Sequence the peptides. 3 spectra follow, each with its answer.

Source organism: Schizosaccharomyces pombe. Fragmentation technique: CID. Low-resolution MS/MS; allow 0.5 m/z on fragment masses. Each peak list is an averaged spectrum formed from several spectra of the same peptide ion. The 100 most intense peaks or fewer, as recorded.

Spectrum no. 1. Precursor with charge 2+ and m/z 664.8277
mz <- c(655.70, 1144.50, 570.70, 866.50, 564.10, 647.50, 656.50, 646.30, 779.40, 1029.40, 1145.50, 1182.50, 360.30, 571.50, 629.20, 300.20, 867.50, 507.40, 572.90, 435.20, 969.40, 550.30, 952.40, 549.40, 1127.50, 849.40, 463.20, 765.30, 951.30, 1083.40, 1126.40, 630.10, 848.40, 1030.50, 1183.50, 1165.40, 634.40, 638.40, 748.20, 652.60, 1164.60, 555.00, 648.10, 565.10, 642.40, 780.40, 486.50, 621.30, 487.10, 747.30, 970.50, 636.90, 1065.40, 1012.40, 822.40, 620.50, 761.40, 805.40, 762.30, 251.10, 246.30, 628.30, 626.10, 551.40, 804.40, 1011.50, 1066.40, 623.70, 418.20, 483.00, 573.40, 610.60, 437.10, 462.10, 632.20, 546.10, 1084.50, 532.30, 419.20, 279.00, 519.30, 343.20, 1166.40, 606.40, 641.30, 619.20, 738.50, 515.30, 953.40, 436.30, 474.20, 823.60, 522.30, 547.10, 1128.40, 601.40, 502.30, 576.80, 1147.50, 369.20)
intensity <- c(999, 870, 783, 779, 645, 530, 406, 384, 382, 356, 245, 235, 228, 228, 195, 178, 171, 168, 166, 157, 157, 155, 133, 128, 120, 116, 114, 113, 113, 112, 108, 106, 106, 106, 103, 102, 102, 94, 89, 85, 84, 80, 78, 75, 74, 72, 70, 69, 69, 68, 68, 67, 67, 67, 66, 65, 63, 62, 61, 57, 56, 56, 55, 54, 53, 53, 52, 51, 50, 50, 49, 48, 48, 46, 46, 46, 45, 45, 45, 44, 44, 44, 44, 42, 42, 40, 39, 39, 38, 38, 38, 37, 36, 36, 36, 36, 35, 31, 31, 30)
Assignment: AIDYSNTGFNVK (0.99)
PTMs: none | Monoisotopic mass: 1327.6408 Da | Bonds covered: 9 of 11
Fragment assignments:
- 246.30: y_2
- 300.20: b_3
- 343.20: y_3-NH3
- 360.30: y_3
- 435.20: a_4
- 463.20: b_4
- 507.40: y_4
- 522.30: a_5
- 532.30: b_5-H2O
- 550.30: b_5
- 551.40: b_5 isotope
- 564.10: y_5
- 565.10: y_5 isotope
- 572.90: y_10++
- 646.30: b_6-H2O
- 655.70: precursor-H2O++
- 747.30: b_7-H2O
- 748.20: b_7-NH3
- 761.40: y_7-H2O
- 765.30: b_7
- 779.40: y_7
- 780.40: y_7 isotope
- 804.40: b_8-H2O
- 805.40: b_8-NH3
- 822.40: b_8
- 823.60: b_8 isotope
- 848.40: y_8-H2O
- 849.40: y_8-NH3
- 866.50: y_8
- 867.50: y_8 isotope
- 951.30: b_9-H2O
- 952.40: b_9-NH3
- 953.40: b_9-NH3 isotope
- 969.40: b_9
- 970.50: b_9 isotope
- 1011.50: y_9-H2O
- 1029.40: y_9
- 1030.50: y_9 isotope
- 1065.40: b_10-H2O
- 1083.40: b_10
- 1084.50: b_10 isotope
- 1127.50: y_10-NH3
- 1128.40: y_10-NH3 isotope
- 1144.50: y_10
- 1145.50: y_10 isotope
- 1164.60: b_11-H2O
- 1165.40: b_11-NH3
- 1166.40: b_11-NH3 isotope
- 1182.50: b_11
- 1183.50: b_11 isotope

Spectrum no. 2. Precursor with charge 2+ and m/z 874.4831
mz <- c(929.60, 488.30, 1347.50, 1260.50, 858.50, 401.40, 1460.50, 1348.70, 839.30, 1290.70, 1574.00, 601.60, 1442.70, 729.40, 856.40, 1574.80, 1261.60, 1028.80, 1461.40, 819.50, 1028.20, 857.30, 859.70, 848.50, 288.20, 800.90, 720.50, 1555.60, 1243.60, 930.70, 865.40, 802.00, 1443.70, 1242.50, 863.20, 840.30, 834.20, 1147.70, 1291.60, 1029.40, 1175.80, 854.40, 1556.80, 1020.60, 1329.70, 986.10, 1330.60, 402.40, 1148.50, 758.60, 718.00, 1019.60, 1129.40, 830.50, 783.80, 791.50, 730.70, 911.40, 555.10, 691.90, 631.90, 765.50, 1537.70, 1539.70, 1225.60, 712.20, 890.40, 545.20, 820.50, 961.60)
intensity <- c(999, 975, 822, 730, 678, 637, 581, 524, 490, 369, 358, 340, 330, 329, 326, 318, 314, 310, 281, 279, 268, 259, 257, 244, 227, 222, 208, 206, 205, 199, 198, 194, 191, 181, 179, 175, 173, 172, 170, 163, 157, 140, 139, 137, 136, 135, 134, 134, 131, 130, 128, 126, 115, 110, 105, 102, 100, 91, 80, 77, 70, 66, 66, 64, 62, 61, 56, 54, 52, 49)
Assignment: GISSLDFVAEQISLLR (0.99)
PTMs: none | Monoisotopic mass: 1746.9516 Da | Bonds covered: 11 of 15
Fragment assignments:
- 288.20: y_2
- 401.40: y_3
- 402.40: y_3 isotope
- 488.30: y_4
- 545.20: a_6
- 555.10: b_6-H2O
- 601.60: y_5
- 720.50: b_7
- 729.40: y_6
- 819.50: b_8
- 820.50: b_8 isotope
- 858.50: y_7
- 865.40: precursor-H2O++
- 890.40: b_9
- 929.60: y_8
- 930.70: y_8 isotope
- 1019.60: b_10
- 1028.80: y_9
- 1129.40: b_11-H2O
- 1147.70: b_11
- 1148.50: b_11 isotope
- 1175.80: y_10
- 1242.50: b_12-H2O
- 1243.60: b_12-NH3
- 1260.50: b_12
- 1261.60: b_12 isotope
- 1290.70: y_11
- 1291.60: y_11 isotope
- 1329.70: b_13-H2O
- 1347.50: b_13
- 1348.70: b_13 isotope
- 1442.70: b_14-H2O
- 1574.00: b_15
- 1574.80: b_15 isotope

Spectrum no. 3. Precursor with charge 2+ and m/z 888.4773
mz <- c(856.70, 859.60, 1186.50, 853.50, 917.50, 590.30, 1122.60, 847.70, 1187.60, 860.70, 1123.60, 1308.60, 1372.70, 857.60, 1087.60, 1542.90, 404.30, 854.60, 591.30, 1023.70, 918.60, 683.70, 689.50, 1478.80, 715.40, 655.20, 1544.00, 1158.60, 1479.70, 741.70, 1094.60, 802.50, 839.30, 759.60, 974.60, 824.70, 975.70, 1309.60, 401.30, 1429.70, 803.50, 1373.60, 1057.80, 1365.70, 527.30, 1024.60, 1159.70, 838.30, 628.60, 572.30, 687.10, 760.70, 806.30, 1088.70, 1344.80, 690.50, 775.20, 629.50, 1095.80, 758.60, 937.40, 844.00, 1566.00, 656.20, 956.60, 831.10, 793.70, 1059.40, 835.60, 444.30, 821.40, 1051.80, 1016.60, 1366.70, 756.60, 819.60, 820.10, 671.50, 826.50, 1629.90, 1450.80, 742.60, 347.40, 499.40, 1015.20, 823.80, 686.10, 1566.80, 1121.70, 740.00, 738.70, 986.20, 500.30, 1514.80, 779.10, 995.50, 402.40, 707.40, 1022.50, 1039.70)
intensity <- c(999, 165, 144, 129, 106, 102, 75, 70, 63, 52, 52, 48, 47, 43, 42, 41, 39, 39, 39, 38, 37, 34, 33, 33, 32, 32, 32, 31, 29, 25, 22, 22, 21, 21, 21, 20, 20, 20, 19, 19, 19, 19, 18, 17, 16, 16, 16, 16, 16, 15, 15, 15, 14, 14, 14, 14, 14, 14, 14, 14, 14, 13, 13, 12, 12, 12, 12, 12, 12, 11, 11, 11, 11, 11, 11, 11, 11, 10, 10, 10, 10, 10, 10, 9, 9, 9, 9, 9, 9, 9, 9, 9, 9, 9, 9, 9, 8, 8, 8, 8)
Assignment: AVRSIQM[Oxidation]DGLVWGLSK (0.99)
PTMs: oxidation on M7 | Monoisotopic mass: 1774.9400 Da | Bonds covered: 6 of 15
Fragment assignments:
- 404.30: y_4
- 590.30: y_5
- 591.30: y_5 isotope
- 689.50: y_6
- 690.50: y_6 isotope
- 715.40: b_13++
- 859.60: y_8
- 860.70: y_8 isotope
- 917.50: b_8
- 918.60: b_8 isotope
- 1087.60: b_10
- 1088.70: b_10 isotope
- 1158.60: a_11
- 1186.50: b_11
- 1187.60: b_11 isotope
- 1372.70: b_12
- 1373.60: b_12 isotope
- 1542.90: b_14
- 1544.00: b_14 isotope